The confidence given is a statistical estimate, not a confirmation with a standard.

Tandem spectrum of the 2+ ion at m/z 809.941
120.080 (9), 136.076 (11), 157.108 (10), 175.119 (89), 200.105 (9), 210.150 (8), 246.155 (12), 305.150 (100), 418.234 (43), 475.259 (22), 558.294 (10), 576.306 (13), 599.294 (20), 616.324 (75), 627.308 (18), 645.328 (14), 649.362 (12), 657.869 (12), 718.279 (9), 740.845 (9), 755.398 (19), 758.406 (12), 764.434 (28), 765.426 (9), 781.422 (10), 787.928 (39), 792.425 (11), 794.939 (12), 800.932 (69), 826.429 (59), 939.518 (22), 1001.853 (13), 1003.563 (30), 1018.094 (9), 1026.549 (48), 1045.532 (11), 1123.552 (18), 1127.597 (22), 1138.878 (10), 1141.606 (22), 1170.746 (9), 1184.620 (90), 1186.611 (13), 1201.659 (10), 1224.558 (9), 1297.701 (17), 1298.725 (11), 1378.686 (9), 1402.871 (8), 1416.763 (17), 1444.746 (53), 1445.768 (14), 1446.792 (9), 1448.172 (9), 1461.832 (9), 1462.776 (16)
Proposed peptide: (fo)-YLLGTSLARPC(cam)IAR
Estimated probability: 0.90
Modifications: formylation on the N-terminus and carbamidomethylation on C11
Chemical formula: C71H119N21O20S
Backbone bonds with an ion: 7 of 13
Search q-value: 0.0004
Source protein: Argininosuccinate synthase (Ass1, P16460)
Residues: 87-100
Taxon: Mus musculus
Precursor neutral mass: 1617.867 Da
Fragment matches:
- 175.119: y1
- 246.155: y2
- 616.324: y5
- 1201.659: y11
- 657.869: y12(2+)
- 305.150: b2
- 418.234: b3
- 475.259: b4
- 576.306: b5
- 1003.563: b9
- 1444.746: b13
- 157.108: y1-H2O
- 599.294: y5-NH3
- 755.398: y6-NH3
- 826.429: y7-NH3
- 939.518: y8-NH3
- 1026.549: y9-NH3
- 1127.597: y10-NH3
- 1184.620: y11-NH3
- 1297.701: y12-NH3
- 649.362: y12-NH3(2+)
- 558.294: b5-H2O
- 645.328: b6-H2O
- 758.406: b7-H2O
- 1416.763: a13
- 800.932: parent-H2O(2+)
- 136.076: Imm-Y

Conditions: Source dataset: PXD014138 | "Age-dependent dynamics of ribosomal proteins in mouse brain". Sample: Mus musculus. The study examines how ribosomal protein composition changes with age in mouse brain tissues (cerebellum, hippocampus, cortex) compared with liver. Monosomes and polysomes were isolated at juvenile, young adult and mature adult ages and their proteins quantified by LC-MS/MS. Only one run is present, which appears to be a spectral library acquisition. Conditions of this sample: strain: CD-1 IGS. Digestion: trypsin. Data acquired on Orbitrap Fusion.